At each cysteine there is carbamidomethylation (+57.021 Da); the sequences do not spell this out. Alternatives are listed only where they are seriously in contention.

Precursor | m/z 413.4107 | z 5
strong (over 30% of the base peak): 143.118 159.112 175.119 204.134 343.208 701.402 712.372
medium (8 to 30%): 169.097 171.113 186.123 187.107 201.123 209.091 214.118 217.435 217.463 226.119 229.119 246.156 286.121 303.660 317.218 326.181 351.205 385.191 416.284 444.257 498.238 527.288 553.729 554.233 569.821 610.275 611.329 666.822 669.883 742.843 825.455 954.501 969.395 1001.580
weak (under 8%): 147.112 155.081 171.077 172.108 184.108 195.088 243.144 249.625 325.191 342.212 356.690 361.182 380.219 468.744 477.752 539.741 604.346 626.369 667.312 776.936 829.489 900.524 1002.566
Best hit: GAGHMSQYHHLLTSVTPAR
Estimated confidence: good, 90%
Elemental formula: C89H139N29O26S; Bonds covered: 8 of 18; Observed mass: 2062.017 Da
Fragment assignments: {"172.108": "y3^2+", "175.119": "y1", "214.118": "y4-NH3^2+", "246.156": "y2", "326.181": "y3-NH3", "343.208": "y3", "444.257": "y4", "553.729": "b10^2+", "554.233": "b10^2+ 13C", "610.275": "b11^2+", "666.822": "b12^2+", "969.395": "b9"}
Looks chimeric with: AVNKVNVSLHTAKPGMVIGK/5 at m/z 413.44, with y1 147.112, b2 171.113, y2 204.134, y3 317.218, y4 416.284, y6 604.346, y7 701.402, y8 829.489, y10 1001.580

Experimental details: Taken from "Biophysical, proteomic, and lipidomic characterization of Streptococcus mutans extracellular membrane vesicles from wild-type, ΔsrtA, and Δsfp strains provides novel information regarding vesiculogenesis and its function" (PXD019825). The sample under study is from Streptococcus mutans serotype C. Experimental condition: material: cytoplasmic membrane; medium: Terleckyj defined medium; genotype: wild type. Enzyme used for proteolysis: trypsin. Instrument: Q Exactive HF.